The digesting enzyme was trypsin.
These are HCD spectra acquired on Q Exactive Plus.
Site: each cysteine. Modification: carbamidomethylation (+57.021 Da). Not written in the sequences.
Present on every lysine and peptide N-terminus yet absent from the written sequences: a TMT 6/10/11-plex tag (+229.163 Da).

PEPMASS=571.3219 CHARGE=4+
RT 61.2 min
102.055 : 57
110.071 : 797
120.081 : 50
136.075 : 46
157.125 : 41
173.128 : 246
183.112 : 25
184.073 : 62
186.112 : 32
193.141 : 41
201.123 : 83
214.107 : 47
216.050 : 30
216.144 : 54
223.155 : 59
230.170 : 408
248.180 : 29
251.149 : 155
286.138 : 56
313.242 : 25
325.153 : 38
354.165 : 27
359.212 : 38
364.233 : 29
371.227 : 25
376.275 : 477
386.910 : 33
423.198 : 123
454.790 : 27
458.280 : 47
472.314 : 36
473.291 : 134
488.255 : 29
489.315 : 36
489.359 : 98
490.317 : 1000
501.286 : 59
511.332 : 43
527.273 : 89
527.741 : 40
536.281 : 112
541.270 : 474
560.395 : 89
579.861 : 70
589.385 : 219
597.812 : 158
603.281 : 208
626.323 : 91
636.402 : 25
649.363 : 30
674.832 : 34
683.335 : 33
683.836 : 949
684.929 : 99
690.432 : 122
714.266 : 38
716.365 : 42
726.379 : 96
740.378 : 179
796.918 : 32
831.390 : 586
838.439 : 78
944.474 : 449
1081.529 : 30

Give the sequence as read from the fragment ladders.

The precursor sits at m/z 571.3219 with charge 4+, so the neutral mass is 2281.258 Da.

For the y series, read from the C-terminus and start from water plus a proton (19.018):
y1 376.275: +357.257 = K(+229.16)
y2 490.317: +114.042 = N
y3 589.385: +99.068 = V
y4 690.432: +101.047 = T
Step from the final y ion to the whole peptide (MH+): 1591.83 = a stretch that the mass alone does not identify

From a start of one proton (1.007), the b ions read from the N-terminal end:
b1 359.212: +358.205 = E with the terminal +229.16
b2 488.255: +129.043 = E
b3 603.281: +115.026 = D
b4 716.365: +113.084 = L/I
b5 831.390: +115.025 = D
b6 944.474: +113.084 = L/I
b7 1081.529: +137.055 = H

Across the two ladders, b 1081.529 to the complement of y 690.432: 511.31 = a stretch that the mass alone does not identify

From these steps alone: EEDLDLH{511.31}TVNK. L is written for L/I.

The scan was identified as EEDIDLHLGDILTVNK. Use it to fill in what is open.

LGDIL weighs 511.301, for the gap of 511.31.
Calculated mass 2281.257 Da; observed 2281.258 Da.

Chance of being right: 99%
Annotated peaks: immonium E (102.055), immonium H (110.071), int. TV-CO (173.128), int. TV-H2O (183.112), int. TV (201.123), int. LH-CO (223.155), whole tag (230.170), int. LH (251.149), int. LGD (286.138), b1 (359.212), int. LHL (364.233), y1 (376.275), int. HLGD (423.198), y2-NH3 (473.291), b2 (488.255), y2 (490.317), b7++ (541.270), y3 (589.385), b8++ (597.812), b3 (603.281), b9++ (626.323), b10-H2O++ (674.832), b10++ (683.836), y4 (690.432), b4 (716.365), b11++ (740.378), b12++ (796.918), b5 (831.390), b13-H2O++ (838.439), b6 (944.474), b7 (1081.529)